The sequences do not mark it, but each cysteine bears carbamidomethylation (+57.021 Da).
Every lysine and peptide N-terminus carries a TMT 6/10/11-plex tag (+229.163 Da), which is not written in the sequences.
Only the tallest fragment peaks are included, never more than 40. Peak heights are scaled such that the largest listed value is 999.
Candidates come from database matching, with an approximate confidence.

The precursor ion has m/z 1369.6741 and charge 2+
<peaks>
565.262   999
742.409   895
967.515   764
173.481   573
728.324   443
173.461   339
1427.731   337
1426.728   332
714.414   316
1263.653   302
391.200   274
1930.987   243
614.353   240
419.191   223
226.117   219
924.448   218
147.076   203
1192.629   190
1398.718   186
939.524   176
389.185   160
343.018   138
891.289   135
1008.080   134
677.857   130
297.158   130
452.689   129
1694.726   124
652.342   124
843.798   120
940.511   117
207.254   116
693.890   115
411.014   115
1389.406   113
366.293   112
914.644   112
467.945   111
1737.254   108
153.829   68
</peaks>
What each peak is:
  147.076 y1
  565.262 y5
  728.324 y6
  924.448 y8
  742.409 b4
  967.515 b6
  1192.629 b8
  1263.653 b9
  1426.728 b10
  714.414 a4
  939.524 a6
  226.117 int. QP
  297.158 int. PQA
  419.191 int. YPTG
  1427.731 b10 13C
ID: QQQQPQPQAYPQYPVYPTGYQ (0.99)
Modifications: only the fixed ones
Precursor mass error: -0.1 ppm
Bonds covered: 9 of 20
Taxon: Chlamydomonas reinhardtii
Neutral mass: 2737.334 Da

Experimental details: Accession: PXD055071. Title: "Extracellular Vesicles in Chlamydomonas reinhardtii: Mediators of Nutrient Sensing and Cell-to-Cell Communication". Sampled organism(s): Chlamydomonas reinhardtii. Experimental condition: material: extracellular vesicles from culture medium. Digested with trypsin. The measurements used Orbitrap Fusion as the mass spectrometer and HCD for fragmentation.